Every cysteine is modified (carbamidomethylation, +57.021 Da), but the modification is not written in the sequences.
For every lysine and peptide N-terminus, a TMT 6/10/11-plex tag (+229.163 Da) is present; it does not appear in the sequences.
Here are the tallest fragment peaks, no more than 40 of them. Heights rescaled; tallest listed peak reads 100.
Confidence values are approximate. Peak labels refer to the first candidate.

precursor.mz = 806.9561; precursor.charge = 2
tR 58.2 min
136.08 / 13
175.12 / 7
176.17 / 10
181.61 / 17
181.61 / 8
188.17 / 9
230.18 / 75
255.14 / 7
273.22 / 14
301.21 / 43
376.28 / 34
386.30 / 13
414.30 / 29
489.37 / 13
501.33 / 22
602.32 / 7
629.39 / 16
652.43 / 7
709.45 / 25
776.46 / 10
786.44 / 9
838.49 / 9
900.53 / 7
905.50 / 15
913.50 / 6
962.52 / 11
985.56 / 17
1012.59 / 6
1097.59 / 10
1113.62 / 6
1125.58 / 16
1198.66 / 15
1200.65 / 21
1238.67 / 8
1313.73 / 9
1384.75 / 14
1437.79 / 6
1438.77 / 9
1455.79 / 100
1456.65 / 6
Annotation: 175.12 [y1 +R]; 602.32 [b3 +WGE]; 786.44 [b5 +AL]; 1438.77 [b11]; 255.14 [y2-17]
Candidates, best first:
* WGEALIQVSQPR: 0.90
Precursor mass error: +2.5 ppm
Bonds covered: 3 of 11
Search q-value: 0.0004
Protein match: Protein YiiM (yiiM, P32157)
Residues: 106-117
Protein's organism: Escherichia coli
Order taken from the database: W1-E3, A4-L5, I6-P11

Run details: Material from Escherichia coli was analysed. Conditions of this sample: strain: DH5-alpha; material: cell lysate digest; medium: LB broth. Cleavage enzyme: trypsin. Instrument: Orbitrap Fusion; fragmentation: HCD.